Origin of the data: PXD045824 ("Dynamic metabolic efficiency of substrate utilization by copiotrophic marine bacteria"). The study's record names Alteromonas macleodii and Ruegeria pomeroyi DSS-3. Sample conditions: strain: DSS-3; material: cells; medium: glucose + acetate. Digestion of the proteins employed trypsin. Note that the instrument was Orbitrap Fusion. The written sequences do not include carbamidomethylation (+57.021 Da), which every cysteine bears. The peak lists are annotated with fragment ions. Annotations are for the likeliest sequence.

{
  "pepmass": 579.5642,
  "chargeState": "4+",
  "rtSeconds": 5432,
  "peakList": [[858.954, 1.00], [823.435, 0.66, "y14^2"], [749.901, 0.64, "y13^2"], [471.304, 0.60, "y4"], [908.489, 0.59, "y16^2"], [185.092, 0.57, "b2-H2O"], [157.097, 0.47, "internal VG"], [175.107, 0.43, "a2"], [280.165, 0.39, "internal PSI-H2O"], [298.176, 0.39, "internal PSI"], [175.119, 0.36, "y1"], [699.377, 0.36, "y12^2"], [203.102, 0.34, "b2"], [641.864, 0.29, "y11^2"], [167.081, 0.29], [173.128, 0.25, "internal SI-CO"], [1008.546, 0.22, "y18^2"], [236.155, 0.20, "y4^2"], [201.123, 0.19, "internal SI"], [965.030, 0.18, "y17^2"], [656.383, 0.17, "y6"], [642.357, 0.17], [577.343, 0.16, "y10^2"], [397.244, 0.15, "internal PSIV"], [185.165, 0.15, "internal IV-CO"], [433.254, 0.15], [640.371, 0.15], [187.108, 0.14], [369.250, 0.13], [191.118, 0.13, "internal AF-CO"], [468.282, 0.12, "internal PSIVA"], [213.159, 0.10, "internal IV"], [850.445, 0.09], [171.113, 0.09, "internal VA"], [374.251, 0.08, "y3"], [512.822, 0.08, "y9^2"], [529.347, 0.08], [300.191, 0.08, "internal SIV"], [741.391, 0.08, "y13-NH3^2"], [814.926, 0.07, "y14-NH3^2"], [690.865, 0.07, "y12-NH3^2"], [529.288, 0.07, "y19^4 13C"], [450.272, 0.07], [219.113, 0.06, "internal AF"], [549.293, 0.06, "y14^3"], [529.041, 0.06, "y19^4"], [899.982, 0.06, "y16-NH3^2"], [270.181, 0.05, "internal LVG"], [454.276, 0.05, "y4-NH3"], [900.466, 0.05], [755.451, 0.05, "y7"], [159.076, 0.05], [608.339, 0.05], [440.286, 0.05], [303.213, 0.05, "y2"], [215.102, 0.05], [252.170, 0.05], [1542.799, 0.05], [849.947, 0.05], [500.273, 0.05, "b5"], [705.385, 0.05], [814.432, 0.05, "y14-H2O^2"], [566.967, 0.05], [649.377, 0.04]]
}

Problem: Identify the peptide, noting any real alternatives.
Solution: TTPSIVAFTDEERLVGQPAKR (confidence 0.99)